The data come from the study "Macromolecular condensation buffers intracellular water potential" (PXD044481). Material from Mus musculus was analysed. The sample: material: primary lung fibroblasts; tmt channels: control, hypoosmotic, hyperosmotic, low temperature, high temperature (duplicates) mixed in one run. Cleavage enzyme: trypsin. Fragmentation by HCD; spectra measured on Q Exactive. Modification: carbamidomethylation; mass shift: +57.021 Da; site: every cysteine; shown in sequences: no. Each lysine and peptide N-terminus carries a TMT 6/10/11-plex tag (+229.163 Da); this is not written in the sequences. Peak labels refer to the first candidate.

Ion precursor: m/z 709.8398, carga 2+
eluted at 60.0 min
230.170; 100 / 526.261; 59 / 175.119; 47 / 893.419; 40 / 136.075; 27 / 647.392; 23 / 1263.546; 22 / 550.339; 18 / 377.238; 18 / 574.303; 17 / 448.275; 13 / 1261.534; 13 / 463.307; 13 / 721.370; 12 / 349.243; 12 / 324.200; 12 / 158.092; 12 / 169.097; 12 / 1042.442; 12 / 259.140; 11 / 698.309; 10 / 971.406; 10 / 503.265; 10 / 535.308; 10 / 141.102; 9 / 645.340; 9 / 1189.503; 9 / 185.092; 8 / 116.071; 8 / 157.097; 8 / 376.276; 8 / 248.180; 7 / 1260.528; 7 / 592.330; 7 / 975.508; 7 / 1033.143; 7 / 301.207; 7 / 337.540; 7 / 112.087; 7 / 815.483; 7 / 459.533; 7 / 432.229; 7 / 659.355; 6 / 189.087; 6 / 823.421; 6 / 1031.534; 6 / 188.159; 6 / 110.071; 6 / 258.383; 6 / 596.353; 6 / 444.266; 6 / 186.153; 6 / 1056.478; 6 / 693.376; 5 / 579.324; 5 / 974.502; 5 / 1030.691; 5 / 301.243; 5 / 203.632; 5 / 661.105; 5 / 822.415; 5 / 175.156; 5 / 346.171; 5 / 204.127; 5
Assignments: tag ion 230.170; y4 526.261; y1 175.119; b7 893.419; immonium Y 136.075; b1 377.238; b2 448.275; b5 721.370; a1 349.243; y1-NH3 158.092; y10 1042.442; y2-NH3 259.140; y6 698.309; y9 971.406; b3 535.308; b4 592.330; immonium R-NH3 112.087; b8 1056.478; a5 693.376; y3-NH3 346.171
Proposed peptides:
* FASGEGDYSTR	99%
Modifications: only the fixed ones
Formula: C58[13C]4H92N15[15N]O22
Calculated mass: 1417.6677 Da
Precursor mass error: -1.8 ppm
Intensity explained: 53%
Backbone bonds with an ion: 8 of 10
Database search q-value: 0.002
Organism: Mus musculus
Neutral mass: 1417.665 Da
Order not fixed by the main ion series: G6-D7, S9-T10